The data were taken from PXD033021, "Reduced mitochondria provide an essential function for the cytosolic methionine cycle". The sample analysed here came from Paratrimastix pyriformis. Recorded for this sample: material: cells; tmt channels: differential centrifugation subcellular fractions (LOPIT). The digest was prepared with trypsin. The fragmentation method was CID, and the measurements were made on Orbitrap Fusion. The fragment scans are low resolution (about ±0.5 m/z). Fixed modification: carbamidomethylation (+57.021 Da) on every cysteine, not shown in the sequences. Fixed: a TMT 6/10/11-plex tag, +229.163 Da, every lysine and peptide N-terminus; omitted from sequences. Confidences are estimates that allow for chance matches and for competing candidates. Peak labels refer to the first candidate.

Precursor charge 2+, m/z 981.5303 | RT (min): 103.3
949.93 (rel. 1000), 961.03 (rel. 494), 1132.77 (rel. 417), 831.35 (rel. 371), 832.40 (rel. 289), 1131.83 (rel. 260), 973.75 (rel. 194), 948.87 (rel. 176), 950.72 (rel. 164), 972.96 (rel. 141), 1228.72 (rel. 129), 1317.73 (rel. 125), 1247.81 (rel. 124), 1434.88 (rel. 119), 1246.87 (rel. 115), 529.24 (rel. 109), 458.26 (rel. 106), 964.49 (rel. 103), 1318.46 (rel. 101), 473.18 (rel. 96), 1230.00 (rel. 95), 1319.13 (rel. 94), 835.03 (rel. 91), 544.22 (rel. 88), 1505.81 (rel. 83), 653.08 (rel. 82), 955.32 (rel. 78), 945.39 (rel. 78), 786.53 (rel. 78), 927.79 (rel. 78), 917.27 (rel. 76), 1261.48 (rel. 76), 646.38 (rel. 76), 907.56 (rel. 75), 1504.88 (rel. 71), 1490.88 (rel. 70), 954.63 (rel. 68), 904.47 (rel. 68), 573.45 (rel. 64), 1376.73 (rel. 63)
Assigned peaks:
y4: 458.26
y5 +A: 529.24
y8 +YLV: 904.47
y12: 1317.73
b2 +NE: 473.18
b3 +A: 544.22
b6 +TAN(deam): 831.35
b7 +N: 945.39
b12: 1504.88
y11-18: 1228.72
b12 isotope: 1505.81
Likeliest peptide: NEATAN(deam)NIYLVAPSVR, firm
Molecular formula: C83[13C]4H141N22[15N]O28
Calculated mass: 1961.0421 Da
Error: +2.0 ppm
Share of listed intensity explained: 21%
Protein's organism: Paratrimastix pyriformis
Order not shown by the fragments: N1-E2, A5-N6, Y9-V11, P13-R16